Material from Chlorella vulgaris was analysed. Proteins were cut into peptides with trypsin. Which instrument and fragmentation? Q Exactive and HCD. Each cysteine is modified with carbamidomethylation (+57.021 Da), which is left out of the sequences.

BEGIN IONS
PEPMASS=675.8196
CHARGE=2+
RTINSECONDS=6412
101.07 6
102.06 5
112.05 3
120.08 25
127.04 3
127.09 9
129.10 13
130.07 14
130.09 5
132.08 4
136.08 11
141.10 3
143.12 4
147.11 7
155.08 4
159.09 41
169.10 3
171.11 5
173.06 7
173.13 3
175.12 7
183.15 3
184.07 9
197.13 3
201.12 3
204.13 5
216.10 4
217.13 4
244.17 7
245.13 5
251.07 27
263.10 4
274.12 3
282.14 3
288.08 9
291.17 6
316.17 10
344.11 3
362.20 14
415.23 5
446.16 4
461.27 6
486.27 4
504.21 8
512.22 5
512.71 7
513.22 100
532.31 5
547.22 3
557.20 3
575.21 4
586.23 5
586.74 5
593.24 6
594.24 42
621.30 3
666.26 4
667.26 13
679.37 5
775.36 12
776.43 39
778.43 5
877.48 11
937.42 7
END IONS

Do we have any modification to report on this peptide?
Modifications to report: none.

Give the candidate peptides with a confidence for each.
DGDWTPFAVASGK [99%]

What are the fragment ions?
- 120.08: F immonium
- 129.10: y1-H2O
- 130.09: y1-NH3
- 147.11: y1
- 159.09: W immonium
- 173.06: b2
- 204.13: y2
- 216.10: int ASG
- 288.08: b3
- 291.17: y3
- 316.17: int PFA
- 362.20: y4
- 415.23: int PFAV
- 461.27: y5
- 486.27: int PFAVA
- 532.31: y6
- 557.20: b5-H2O
- 575.21: b5
- 679.37: y7
- 776.43: y8
- 877.48: y9

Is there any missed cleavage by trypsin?
No missed sites.